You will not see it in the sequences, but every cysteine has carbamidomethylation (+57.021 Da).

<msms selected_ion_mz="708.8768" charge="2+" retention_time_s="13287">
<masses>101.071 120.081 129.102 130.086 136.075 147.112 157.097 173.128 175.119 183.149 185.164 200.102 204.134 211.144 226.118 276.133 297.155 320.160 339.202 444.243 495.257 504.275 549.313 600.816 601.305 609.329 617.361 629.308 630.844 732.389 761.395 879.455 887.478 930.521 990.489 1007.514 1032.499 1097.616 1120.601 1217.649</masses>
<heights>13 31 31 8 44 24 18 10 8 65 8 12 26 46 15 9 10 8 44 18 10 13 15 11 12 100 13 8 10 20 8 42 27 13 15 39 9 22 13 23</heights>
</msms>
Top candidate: [+43.0058]-GVPLQFDINSVGK (confidence 0.99)
Modifications: carbamylation on the N-terminus; Monoisotopic mass: 1415.7409 Da; Mass error: -1.3 ppm; Backbone bonds with an ion: 9 of 12; Residues whose order the peaks leave open: G1-V2, N9-V11
Fragment ions: 147.112 = y(1), 204.134 = y(2), 504.275 = y(5), 617.361 = y(6), 732.389 = y(7), 879.455 = y(8), 1007.514 = y(9), 1120.601 = y(10), 1217.649 = y(11), 609.329 = y(11)++, 200.102 = b(2), 297.155 = b(3), 129.102 = y(1)-H2O, 130.086 = y(1)-NH3, 990.489 = y(9)-NH3, 495.257 = y(9)-H2O++, 600.816 = y(11)-NH3++, 157.097 = int. VG, 183.149 = int. PL-CO, 211.144 = int. PL, 276.133 = int. QF, 339.202 = int. PLQ, 101.071 = Imm-Q, 120.081 = Imm-F

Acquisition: Sample species: Homo sapiens. Protease for the digest: trypsin. Fragmentation used: HCD.